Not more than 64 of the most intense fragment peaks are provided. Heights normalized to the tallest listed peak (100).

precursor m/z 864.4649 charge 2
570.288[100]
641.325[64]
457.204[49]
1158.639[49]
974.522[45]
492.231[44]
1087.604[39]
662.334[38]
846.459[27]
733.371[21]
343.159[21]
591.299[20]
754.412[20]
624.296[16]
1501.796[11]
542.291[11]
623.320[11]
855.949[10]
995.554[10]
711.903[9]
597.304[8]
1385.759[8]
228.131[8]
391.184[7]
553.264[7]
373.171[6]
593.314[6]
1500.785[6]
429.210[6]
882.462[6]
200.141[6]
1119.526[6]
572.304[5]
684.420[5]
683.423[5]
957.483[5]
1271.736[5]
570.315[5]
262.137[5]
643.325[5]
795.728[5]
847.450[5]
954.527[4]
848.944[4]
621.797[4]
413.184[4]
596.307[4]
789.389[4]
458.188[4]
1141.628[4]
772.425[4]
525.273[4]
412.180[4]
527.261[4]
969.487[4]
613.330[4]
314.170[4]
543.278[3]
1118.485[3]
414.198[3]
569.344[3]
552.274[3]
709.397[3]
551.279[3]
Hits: {"(+57.02)-VADNLAIQLAAVTEDK": 0.65, "something unlisted": 0.35}
Observed mass: 1726.915 Da
What each peak is:
200.141: a2
228.131: b2
262.137: y2
343.159: b3
373.171: y3-H2O
391.184: y3
414.198: internal ADNL
429.210: a4
457.204: b4
492.231: y4
542.291: a5
552.274: b5-H2O
553.264: b5-NH3
570.288: b5
591.299: y5
613.330: a6
623.320: b6-H2O
624.296: b6-NH3
641.325: b6
662.334: y6
733.371: y7
754.412: b7
846.459: y8
855.949: precursor-NH3 2+
882.462: b8
957.483: y9-NH3
974.522: y9
995.554: b9
1087.604: y10
1141.628: y11-NH3
1158.639: y11
1271.736: y12
1385.759: y13
1500.785: y14
1501.796: y14 M+1

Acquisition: Derived from Homo sapiens. The sample: strain: FreeStyle 293-F; material: cells; treatment: biotinylated GCGR antagonist; dose: 1 µM; time: 10 min. Protein digestion was performed with trypsin.